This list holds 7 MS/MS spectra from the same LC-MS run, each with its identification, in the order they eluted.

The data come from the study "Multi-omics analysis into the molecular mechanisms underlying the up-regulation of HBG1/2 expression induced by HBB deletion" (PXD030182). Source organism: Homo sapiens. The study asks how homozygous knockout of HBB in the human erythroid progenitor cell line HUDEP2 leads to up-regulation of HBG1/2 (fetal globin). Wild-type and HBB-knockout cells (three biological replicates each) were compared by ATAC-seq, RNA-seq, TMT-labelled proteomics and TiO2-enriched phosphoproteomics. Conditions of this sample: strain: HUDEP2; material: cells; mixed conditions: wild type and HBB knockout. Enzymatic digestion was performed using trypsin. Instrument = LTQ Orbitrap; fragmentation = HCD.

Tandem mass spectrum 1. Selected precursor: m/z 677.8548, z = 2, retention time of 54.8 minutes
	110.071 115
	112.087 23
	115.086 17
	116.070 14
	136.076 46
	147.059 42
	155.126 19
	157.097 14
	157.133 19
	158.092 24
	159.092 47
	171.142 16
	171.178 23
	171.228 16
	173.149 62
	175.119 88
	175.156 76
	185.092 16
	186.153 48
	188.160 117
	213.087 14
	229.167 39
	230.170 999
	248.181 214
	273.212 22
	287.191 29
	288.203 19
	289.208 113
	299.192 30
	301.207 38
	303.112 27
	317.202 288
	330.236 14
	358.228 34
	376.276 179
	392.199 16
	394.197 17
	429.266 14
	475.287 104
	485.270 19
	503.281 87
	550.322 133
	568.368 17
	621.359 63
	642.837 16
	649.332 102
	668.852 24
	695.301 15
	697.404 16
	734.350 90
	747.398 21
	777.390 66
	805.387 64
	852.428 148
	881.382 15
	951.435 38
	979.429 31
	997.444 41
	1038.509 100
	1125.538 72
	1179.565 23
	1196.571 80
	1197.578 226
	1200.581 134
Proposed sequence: [+229.1629]-SWC[+71.0371]GAC[+71.0371]K[+229.1629] (highly likely)
Protein match: Thioredoxin domain-containing protein 12 (TXNDC12, O95881)
Peak identities:
	110.071 115 (unknown)
	112.087 23 (unknown)
	115.086 17 (unknown)
	116.070 14 (unknown)
	136.076 46 (unknown)
	147.059 42 (unknown)
	155.126 19 (unknown)
	157.097 14 (unknown)
	157.133 19 (unknown)
	158.092 24 (unknown)
	159.092 47 (imm. W)
	171.142 16 (unknown)
	171.178 23 (unknown)
	171.228 16 (unknown)
	173.149 62 (unknown)
	175.119 88 (unknown)
	175.156 76 (unknown)
	185.092 16 (unknown)
	186.153 48 (unknown)
	188.160 117 (unknown)
	213.087 14 (unknown)
	229.167 39 (unknown)
	230.170 999 (tag ion)
	248.181 214 (unknown)
	273.212 22 (unknown)
	287.191 29 (unknown)
	288.203 19 (unknown)
	289.208 113 (a1)
	299.192 30 (unknown)
	301.207 38 (unknown)
	303.112 27 (int(C[+71.0371]GA))
	317.202 288 (b1)
	330.236 14 (unknown)
	358.228 34 (unknown)
	376.276 179 (y1)
	392.199 16 (unknown)
	394.197 17 (unknown)
	429.266 14 (unknown)
	475.287 104 (a2)
	485.270 19 (b2-H2O)
	503.281 87 (b2)
	550.322 133 (y2)
	568.368 17 (unknown)
	621.359 63 (y3)
	642.837 16 (unknown)
	649.332 102 (a3)
	668.852 24 (precursor-H2O++)
	695.301 15 (unknown)
	697.404 16 (unknown)
	734.350 90 (b4)
	747.398 21 (unknown)
	777.390 66 (a5)
	805.387 64 (b5)
	852.428 148 (y5)
	881.382 15 (unknown)
	951.435 38 (a6)
	979.429 31 (b6)
	997.444 41 (unknown)
	1038.509 100 (y6)
	1125.538 72 (unknown)
	1179.565 23 (unknown)
	1196.571 80 (unknown)
	1197.578 226 (unknown)
	1200.581 134 (unknown)

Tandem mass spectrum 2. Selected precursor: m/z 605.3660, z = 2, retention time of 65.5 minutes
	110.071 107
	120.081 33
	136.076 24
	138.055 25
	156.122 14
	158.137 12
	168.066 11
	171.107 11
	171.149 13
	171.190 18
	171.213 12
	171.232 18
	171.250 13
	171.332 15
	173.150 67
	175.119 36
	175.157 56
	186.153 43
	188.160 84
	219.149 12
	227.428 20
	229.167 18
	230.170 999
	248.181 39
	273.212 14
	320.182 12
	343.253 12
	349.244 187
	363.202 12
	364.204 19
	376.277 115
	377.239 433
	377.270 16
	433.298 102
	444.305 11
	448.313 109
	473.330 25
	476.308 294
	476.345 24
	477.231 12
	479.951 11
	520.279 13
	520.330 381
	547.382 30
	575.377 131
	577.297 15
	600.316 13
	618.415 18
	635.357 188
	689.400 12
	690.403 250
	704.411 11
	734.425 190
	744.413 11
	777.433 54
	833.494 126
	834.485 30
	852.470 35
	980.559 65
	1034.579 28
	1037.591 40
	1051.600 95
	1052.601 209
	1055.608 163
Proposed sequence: [TMT6plex]-FVVDSGK[TMT6plex] (almost certain)
Mods: a TMT 6/10/11-plex tag on the N-terminus and a TMT 6/10/11-plex tag on K7 | Molecular formula: C50[13C]8H94N10[15N]2O15 | Calculated monoisotopic mass: 1208.7171 Da | Backbone bonds with an ion: 6 of 6 | Protein match: Probable ATP-dependent RNA helicase DHX34 (DHX34, Q14147)
Peak identities:
	110.071 107 (unknown)
	120.081 33 (imm. F)
	136.076 24 (unknown)
	138.055 25 (unknown)
	156.122 14 (unknown)
	158.137 12 (unknown)
	168.066 11 (unknown)
	171.107 11 (unknown)
	171.149 13 (unknown)
	171.190 18 (unknown)
	171.213 12 (unknown)
	171.232 18 (unknown)
	171.250 13 (unknown)
	171.332 15 (unknown)
	173.150 67 (unknown)
	175.119 36 (unknown)
	175.157 56 (unknown)
	186.153 43 (unknown)
	188.160 84 (unknown)
	219.149 12 (unknown)
	227.428 20 (unknown)
	229.167 18 (unknown)
	230.170 999 (tag ion)
	248.181 39 (unknown)
	273.212 14 (unknown)
	320.182 12 (unknown)
	343.253 12 (unknown)
	349.244 187 (a1)
	363.202 12 (unknown)
	364.204 19 (unknown)
	376.277 115 (y1)
	377.239 433 (b1)
	377.270 16 (unknown)
	433.298 102 (y2)
	444.305 11 (unknown)
	448.313 109 (a2)
	473.330 25 (unknown)
	476.308 294 (b2)
	476.345 24 (unknown)
	477.231 12 (unknown)
	479.951 11 (unknown)
	520.279 13 (unknown)
	520.330 381 (y3)
	547.382 30 (a3)
	575.377 131 (b3)
	577.297 15 (unknown)
	600.316 13 (unknown)
	618.415 18 (unknown)
	635.357 188 (y4)
	689.400 12 (unknown)
	690.403 250 (b4)
	704.411 11 (unknown)
	734.425 190 (y5)
	744.413 11 (unknown)
	777.433 54 (b5)
	833.494 126 (y6)
	834.485 30 (unknown)
	852.470 35 (unknown)
	980.559 65 (unknown)
	1034.579 28 (unknown)
	1037.591 40 (unknown)
	1051.600 95 (unknown)
	1052.601 209 (unknown)
	1055.608 163 (unknown)

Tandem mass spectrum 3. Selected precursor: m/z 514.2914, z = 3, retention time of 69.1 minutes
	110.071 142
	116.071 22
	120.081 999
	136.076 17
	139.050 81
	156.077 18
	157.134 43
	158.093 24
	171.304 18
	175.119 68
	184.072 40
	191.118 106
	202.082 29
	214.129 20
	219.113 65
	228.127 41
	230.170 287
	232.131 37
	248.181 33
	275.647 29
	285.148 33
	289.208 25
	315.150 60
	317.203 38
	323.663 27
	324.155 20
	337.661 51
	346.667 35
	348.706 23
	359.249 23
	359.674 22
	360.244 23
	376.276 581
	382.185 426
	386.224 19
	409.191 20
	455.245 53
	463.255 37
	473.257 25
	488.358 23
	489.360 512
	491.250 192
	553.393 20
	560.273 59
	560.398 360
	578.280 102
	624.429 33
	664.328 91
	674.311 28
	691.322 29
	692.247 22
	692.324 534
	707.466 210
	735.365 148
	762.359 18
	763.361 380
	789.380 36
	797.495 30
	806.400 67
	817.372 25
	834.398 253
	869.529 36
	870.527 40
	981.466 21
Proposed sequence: [+229.1629]-SC[+71.0371]SNAAFALK[+229.1629] (highly likely)
Protein match: AT-rich interactive domain-containing protein 2 (ARID2, Q68CP9)
Peak identities:
	110.071 142 (unknown)
	116.071 22 (unknown)
	120.081 999 (imm. F)
	136.076 17 (unknown)
	139.050 81 (unknown)
	156.077 18 (unknown)
	157.134 43 (unknown)
	158.093 24 (unknown)
	171.304 18 (unknown)
	175.119 68 (unknown)
	184.072 40 (int(SN-H2O))
	191.118 106 (int(AF-CO))
	202.082 29 (int(SN))
	214.129 20 (unknown)
	219.113 65 (int(AF))
	228.127 41 (unknown)
	230.170 287 (tag ion)
	232.131 37 (unknown)
	248.181 33 (unknown)
	275.647 29 (unknown)
	285.148 33 (unknown)
	289.208 25 (a1)
	315.150 60 (unknown)
	317.203 38 (b1)
	323.663 27 (unknown)
	324.155 20 (unknown)
	337.661 51 (unknown)
	346.667 35 (unknown)
	348.706 23 (unknown)
	359.249 23 (y1-NH3)
	359.674 22 (unknown)
	360.244 23 (unknown)
	376.276 581 (y1)
	382.185 426 (unknown)
	386.224 19 (unknown)
	409.191 20 (unknown)
	455.245 53 (unknown)
	463.255 37 (a2)
	473.257 25 (unknown)
	488.358 23 (unknown)
	489.360 512 (y2)
	491.250 192 (b2)
	553.393 20 (unknown)
	560.273 59 (b3-H2O)
	560.398 360 (y3)
	578.280 102 (b3)
	624.429 33 (unknown)
	664.328 91 (a4)
	674.311 28 (b4-H2O)
	691.322 29 (unknown)
	692.247 22 (unknown)
	692.324 534 (b4)
	707.466 210 (y4)
	735.365 148 (a5)
	762.359 18 (unknown)
	763.361 380 (b5)
	789.380 36 (unknown)
	797.495 30 (unknown)
	806.400 67 (a6)
	817.372 25 (b6-NH3)
	834.398 253 (b6)
	869.529 36 (unknown)
	870.527 40 (unknown)
	981.466 21 (b7)

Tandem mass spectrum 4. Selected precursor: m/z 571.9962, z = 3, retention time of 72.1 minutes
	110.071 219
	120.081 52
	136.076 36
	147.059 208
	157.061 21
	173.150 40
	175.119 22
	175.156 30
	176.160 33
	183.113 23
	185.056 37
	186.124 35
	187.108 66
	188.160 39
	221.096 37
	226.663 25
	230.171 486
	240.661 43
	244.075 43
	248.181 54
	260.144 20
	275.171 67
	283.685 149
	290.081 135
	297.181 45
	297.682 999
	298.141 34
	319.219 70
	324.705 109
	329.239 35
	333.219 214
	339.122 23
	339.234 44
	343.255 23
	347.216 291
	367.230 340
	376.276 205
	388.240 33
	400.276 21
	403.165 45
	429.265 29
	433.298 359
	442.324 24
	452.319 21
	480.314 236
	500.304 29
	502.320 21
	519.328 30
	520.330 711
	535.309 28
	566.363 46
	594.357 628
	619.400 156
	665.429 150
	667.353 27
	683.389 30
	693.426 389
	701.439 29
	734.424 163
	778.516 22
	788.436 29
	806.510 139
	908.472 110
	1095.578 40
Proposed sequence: [+229.1629]-HLNVLC[+71.0371]DVSGK[+229.1629] (highly likely)
Protein match: Dedicator of cytokinesis protein 8 (DOCK8, Q8NF50)
Peak identities:
	110.071 219 (imm. H)
	120.081 52 (unknown)
	136.076 36 (unknown)
	147.059 208 (unknown)
	157.061 21 (unknown)
	173.150 40 (unknown)
	175.119 22 (unknown)
	175.156 30 (unknown)
	176.160 33 (unknown)
	183.113 23 (unknown)
	185.056 37 (unknown)
	186.124 35 (unknown)
	187.108 66 (int(VS))
	188.160 39 (unknown)
	221.096 37 (unknown)
	226.663 25 (unknown)
	230.171 486 (tag ion)
	240.661 43 (b2++)
	244.075 43 (unknown)
	248.181 54 (unknown)
	260.144 20 (unknown)
	275.171 67 (unknown)
	283.685 149 (unknown)
	290.081 135 (int(C[+71.0371]D))
	297.181 45 (unknown)
	297.682 999 (b3++)
	298.141 34 (unknown)
	319.219 70 (unknown)
	324.705 109 (unknown)
	329.239 35 (unknown)
	333.219 214 (unknown)
	339.122 23 (unknown)
	339.234 44 (a1)
	343.255 23 (unknown)
	347.216 291 (b4++)
	367.230 340 (b1)
	376.276 205 (y1)
	388.240 33 (unknown)
	400.276 21 (unknown)
	403.165 45 (int(LC[+71.0371]D))
	429.265 29 (unknown)
	433.298 359 (y2)
	442.324 24 (unknown)
	452.319 21 (a2)
	480.314 236 (b2)
	500.304 29 (unknown)
	502.320 21 (y3-H2O)
	519.328 30 (unknown)
	520.330 711 (y3)
	535.309 28 (unknown)
	566.363 46 (a3)
	594.357 628 (b3)
	619.400 156 (y4)
	665.429 150 (a4)
	667.353 27 (unknown)
	683.389 30 (unknown)
	693.426 389 (b4)
	701.439 29 (unknown)
	734.424 163 (y5)
	778.516 22 (a5)
	788.436 29 (unknown)
	806.510 139 (b5)
	908.472 110 (y6)
	1095.578 40 (b7)

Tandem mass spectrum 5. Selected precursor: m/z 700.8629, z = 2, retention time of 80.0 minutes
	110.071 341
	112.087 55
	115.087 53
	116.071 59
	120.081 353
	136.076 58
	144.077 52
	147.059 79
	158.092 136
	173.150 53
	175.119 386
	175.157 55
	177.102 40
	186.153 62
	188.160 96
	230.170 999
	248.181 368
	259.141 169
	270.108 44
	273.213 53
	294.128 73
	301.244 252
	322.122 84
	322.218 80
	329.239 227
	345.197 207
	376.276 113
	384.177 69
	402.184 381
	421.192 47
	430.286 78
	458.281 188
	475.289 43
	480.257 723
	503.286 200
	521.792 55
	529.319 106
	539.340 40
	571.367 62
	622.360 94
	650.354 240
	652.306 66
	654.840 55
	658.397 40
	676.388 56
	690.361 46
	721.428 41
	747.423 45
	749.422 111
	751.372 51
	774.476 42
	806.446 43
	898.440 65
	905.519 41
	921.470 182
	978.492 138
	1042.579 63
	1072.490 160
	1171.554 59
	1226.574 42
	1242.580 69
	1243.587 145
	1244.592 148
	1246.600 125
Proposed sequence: [+229.1629]-VC[+71.0371]FVGDGFTR (highly likely)
Protein match: Ribosome biogenesis protein NSA2 homolog (NSA2, O95478)
Peak identities:
	110.071 341 (unknown)
	112.087 55 (imm. R-NH3)
	115.087 53 (unknown)
	116.071 59 (unknown)
	120.081 353 (imm. F)
	136.076 58 (unknown)
	144.077 52 (unknown)
	147.059 79 (unknown)
	158.092 136 (y1-NH3)
	173.150 53 (unknown)
	175.119 386 (y1)
	175.157 55 (unknown)
	177.102 40 (unknown)
	186.153 62 (unknown)
	188.160 96 (unknown)
	230.170 999 (tag ion)
	248.181 368 (unknown)
	259.141 169 (y2-NH3)
	270.108 44 (unknown)
	273.213 53 (unknown)
	294.128 73 (int(C[+71.0371]F-CO))
	301.244 252 (a1)
	322.122 84 (int(C[+71.0371]F))
	322.218 80 (unknown)
	329.239 227 (b1)
	345.197 207 (unknown)
	376.276 113 (unknown)
	384.177 69 (unknown)
	402.184 381 (unknown)
	421.192 47 (int(C[+71.0371]FV))
	430.286 78 (unknown)
	458.281 188 (unknown)
	475.289 43 (a2)
	480.257 723 (y4)
	503.286 200 (b2)
	521.792 55 (unknown)
	529.319 106 (unknown)
	539.340 40 (unknown)
	571.367 62 (unknown)
	622.360 94 (a3)
	650.354 240 (b3)
	652.306 66 (y6)
	654.840 55 (unknown)
	658.397 40 (unknown)
	676.388 56 (unknown)
	690.361 46 (unknown)
	721.428 41 (a4)
	747.423 45 (unknown)
	749.422 111 (b4)
	751.372 51 (y7)
	774.476 42 (unknown)
	806.446 43 (b5)
	898.440 65 (y8)
	905.519 41 (unknown)
	921.470 182 (b6)
	978.492 138 (b7)
	1042.579 63 (unknown)
	1072.490 160 (y9)
	1171.554 59 (unknown)
	1226.574 42 (unknown)
	1242.580 69 (unknown)
	1243.587 145 (unknown)
	1244.592 148 (unknown)
	1246.600 125 (unknown)

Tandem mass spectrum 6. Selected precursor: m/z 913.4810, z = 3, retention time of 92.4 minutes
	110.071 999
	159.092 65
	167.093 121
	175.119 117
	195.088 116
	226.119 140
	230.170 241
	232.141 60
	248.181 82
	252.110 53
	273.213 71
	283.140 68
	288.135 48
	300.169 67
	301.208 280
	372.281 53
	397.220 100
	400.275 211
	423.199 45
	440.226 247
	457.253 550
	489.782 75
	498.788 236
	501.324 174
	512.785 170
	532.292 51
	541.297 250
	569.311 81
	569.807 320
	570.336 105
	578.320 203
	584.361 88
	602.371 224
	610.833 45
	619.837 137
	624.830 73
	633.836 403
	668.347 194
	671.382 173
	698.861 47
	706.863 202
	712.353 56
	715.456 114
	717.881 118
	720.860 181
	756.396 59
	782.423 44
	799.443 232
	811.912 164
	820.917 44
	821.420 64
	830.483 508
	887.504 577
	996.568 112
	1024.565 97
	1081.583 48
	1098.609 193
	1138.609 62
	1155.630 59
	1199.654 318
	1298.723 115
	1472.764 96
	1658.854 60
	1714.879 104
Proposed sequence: [+229.1629]-AVTTLDGHGGQC[+71.0371]VTWLQTLPQGR (highly likely)
Protein match: Guanine nucleotide-binding protein subunit beta-like protein 1 (GNB1L, Q9BYB4)
Peak identities:
	110.071 999 (imm. H)
	159.092 65 (imm. W)
	167.093 121 (int(GH-CO))
	175.119 117 (y1)
	195.088 116 (int(GH))
	226.119 140 (int(PQ))
	230.170 241 (tag ion)
	232.141 60 (y2)
	248.181 82 (unknown)
	252.110 53 (int(GHG))
	273.213 71 (a1)
	283.140 68 (int(PQG))
	288.135 48 (int(TW))
	300.169 67 (int(WL))
	301.208 280 (b1)
	372.281 53 (a2)
	397.220 100 (unknown)
	400.275 211 (b2)
	423.199 45 (int(LDGH))
	440.226 247 (y4-NH3)
	457.253 550 (y4)
	489.782 75 (unknown)
	498.788 236 (unknown)
	501.324 174 (b3)
	512.785 170 (b8++)
	532.292 51 (b9-H2O++)
	541.297 250 (b9++)
	569.311 81 (unknown)
	569.807 320 (b10++)
	570.336 105 (y5)
	578.320 203 (unknown)
	584.361 88 (b4-H2O)
	602.371 224 (b4)
	610.833 45 (unknown)
	619.837 137 (unknown)
	624.830 73 (b11-H2O++)
	633.836 403 (b11++)
	668.347 194 (unknown)
	671.382 173 (y6)
	698.861 47 (unknown)
	706.863 202 (unknown)
	712.353 56 (b12-NH3++)
	715.456 114 (b5)
	717.881 118 (unknown)
	720.860 181 (b12++)
	756.396 59 (unknown)
	782.423 44 (y7-NH3)
	799.443 232 (y7)
	811.912 164 (b14-H2O++)
	820.917 44 (b14++)
	821.420 64 (b14++ isotope)
	830.483 508 (b6)
	887.504 577 (b7)
	996.568 112 (a8)
	1024.565 97 (b8)
	1081.583 48 (b9)
	1098.609 193 (y9)
	1138.609 62 (b10)
	1155.630 59 (unknown)
	1199.654 318 (y10)
	1298.723 115 (y11)
	1472.764 96 (y12)
	1658.854 60 (unknown)
	1714.879 104 (y15)

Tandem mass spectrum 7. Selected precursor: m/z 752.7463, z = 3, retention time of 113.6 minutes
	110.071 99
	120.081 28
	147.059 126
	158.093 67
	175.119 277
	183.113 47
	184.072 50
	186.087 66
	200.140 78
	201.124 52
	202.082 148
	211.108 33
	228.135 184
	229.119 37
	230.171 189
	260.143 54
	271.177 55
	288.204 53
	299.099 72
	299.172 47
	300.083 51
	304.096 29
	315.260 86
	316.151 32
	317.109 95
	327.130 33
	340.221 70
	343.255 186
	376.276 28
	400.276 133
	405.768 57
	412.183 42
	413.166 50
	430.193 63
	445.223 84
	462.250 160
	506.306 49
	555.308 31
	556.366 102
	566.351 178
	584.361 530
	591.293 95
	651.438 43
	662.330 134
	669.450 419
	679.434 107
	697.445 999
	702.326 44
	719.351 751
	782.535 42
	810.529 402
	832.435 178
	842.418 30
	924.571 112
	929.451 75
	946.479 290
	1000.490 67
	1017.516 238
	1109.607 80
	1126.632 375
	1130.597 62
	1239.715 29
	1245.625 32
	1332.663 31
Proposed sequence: [+229.1629]-IGPSILNSDLANLGAEC[+71.0371]LR (highly likely)
Protein match: Ribulose-phosphate 3-epimerase (RPE, Q96AT9)
Peak identities:
	110.071 99 (unknown)
	120.081 28 (unknown)
	147.059 126 (unknown)
	158.093 67 (y1-NH3)
	175.119 277 (y1)
	183.113 47 (int(SI-H2O))
	184.072 50 (int(NS-H2O))
	186.087 66 (int(AN))
	200.140 78 (int(LN-CO))
	201.124 52 (int(SI))
	202.082 148 (int(NS))
	211.108 33 (unknown)
	228.135 184 (int(LN))
	229.119 37 (int(DL))
	230.171 189 (tag ion)
	260.143 54 (unknown)
	271.177 55 (y2-NH3)
	288.204 53 (y2)
	299.099 72 (int(NSD-H2O))
	299.172 47 (int(LAN))
	300.083 51 (unknown)
	304.096 29 (int(EC[+71.0371]))
	315.260 86 (a1)
	316.151 32 (int(SDL))
	317.109 95 (int(NSD))
	327.130 33 (unknown)
	340.221 70 (unknown)
	343.255 186 (b1)
	376.276 28 (unknown)
	400.276 133 (b2)
	405.768 57 (unknown)
	412.183 42 (unknown)
	413.166 50 (unknown)
	430.193 63 (int(LNSD))
	445.223 84 (y3-NH3)
	462.250 160 (y3)
	506.306 49 (unknown)
	555.308 31 (unknown)
	556.366 102 (a4)
	566.351 178 (b4-H2O)
	584.361 530 (b4)
	591.293 95 (y4)
	651.438 43 (unknown)
	662.330 134 (y5)
	669.450 419 (a5)
	679.434 107 (b5-H2O)
	697.445 999 (b5)
	702.326 44 (y6-NH3)
	719.351 751 (y6)
	782.535 42 (a6)
	810.529 402 (b6)
	832.435 178 (y7)
	842.418 30 (unknown)
	924.571 112 (b7)
	929.451 75 (y8-NH3)
	946.479 290 (y8)
	1000.490 67 (y9-NH3)
	1017.516 238 (y9)
	1109.607 80 (b9-NH3)
	1126.632 375 (b9)
	1130.597 62 (y10)
	1239.715 29 (b10)
	1245.625 32 (y11)
	1332.663 31 (y12)